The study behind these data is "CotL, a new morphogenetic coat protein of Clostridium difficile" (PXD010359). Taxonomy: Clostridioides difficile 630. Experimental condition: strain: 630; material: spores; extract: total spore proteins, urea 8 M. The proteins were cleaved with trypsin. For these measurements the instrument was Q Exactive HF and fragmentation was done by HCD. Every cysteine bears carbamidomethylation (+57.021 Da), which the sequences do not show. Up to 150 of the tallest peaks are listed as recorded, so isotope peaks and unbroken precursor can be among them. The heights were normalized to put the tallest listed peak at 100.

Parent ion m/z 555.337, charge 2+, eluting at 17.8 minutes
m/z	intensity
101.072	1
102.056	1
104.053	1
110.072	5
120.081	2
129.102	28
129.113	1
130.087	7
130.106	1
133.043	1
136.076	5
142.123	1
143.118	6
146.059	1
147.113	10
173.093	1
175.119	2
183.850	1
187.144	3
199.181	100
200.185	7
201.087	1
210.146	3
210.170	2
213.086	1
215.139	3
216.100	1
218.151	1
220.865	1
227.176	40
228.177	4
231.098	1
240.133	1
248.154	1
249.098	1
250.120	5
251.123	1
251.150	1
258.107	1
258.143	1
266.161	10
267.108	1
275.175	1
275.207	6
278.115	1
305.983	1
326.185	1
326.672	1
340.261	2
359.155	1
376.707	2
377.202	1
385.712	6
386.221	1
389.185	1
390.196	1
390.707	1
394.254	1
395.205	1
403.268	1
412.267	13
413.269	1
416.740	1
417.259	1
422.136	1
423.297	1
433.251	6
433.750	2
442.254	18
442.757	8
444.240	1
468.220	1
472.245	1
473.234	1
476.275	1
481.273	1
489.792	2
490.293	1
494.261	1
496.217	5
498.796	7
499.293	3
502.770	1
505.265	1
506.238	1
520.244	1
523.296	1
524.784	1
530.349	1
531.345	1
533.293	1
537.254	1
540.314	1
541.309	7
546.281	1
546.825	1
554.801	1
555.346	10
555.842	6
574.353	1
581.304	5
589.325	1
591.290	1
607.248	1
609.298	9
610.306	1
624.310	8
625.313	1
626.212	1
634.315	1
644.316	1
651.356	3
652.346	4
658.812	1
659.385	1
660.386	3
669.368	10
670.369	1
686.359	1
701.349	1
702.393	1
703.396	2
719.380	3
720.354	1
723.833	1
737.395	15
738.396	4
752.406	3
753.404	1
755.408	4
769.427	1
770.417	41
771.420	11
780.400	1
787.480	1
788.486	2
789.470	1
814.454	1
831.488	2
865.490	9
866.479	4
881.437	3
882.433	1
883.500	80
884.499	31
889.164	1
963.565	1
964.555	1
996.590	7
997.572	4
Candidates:
- LILTQEHKK, confident
Monoisotopic mass: 1108.6604 Da
Explained intensity: 75%
Bonds covered: 8 of 8
From protein: N-carbamoyl-L-amino acid hydrolase (CD630_20270, Q187Z4)
Protein positions: 26-34
Neutral mass: 1108.659 Da
Marked peaks: 101.072 -> Imm-Q, 102.056 -> Imm-E, 110.072 -> Imm-H, 129.102 -> y1-H2O, 130.087 -> y1-NH3, 130.106 -> y1-H2O isotope, 147.113 -> y1, 187.144 -> internal-LT-CO, 199.181 -> a2, 200.185 -> a2 isotope, 215.139 -> internal-LT, 227.176 -> b2, 228.177 -> b2 isotope, 249.098 -> internal-EH-H2O, 258.107 -> internal-QE, 266.161 -> internal-HK, 267.108 -> internal-EH, 275.207 -> y2, 326.185 -> y5-H2O 2+, 326.672 -> y5-NH3 2+, 340.261 -> b3, 359.155 -> internal-TQE, 376.707 -> y6-H2O 2+, 377.202 -> y6-NH3 2+, 385.712 -> y6 2+, 394.254 -> y3-H2O, 395.205 -> internal-EHK, 412.267 -> y3, 413.269 -> y3 isotope, 423.297 -> b4-H2O, 433.251 -> y7-H2O 2+, 433.750 -> y7-H2O 2+ isotope, 442.254 -> y7 2+, 442.757 -> y7 2+ isotope, 489.792 -> y8-H2O 2+, 490.293 -> y8-H2O 2+ isotope, 496.217 -> internal-TQEH, 498.796 -> y8 2+, 523.296 -> y4-H2O, 541.309 -> y4, 546.825 -> parent-NH3 2+, 651.356 -> y5-H2O, 652.346 -> y5-NH3, 669.368 -> y5, 670.369 -> y5 isotope, 752.406 -> y6-H2O, 753.404 -> y6-H2O isotope, 770.417 -> y6, 771.420 -> y6 isotope, 865.490 -> y7-H2O, 866.479 -> y7-NH3, 883.500 -> y7, 884.499 -> y7 isotope, 963.565 -> b8, 996.590 -> y8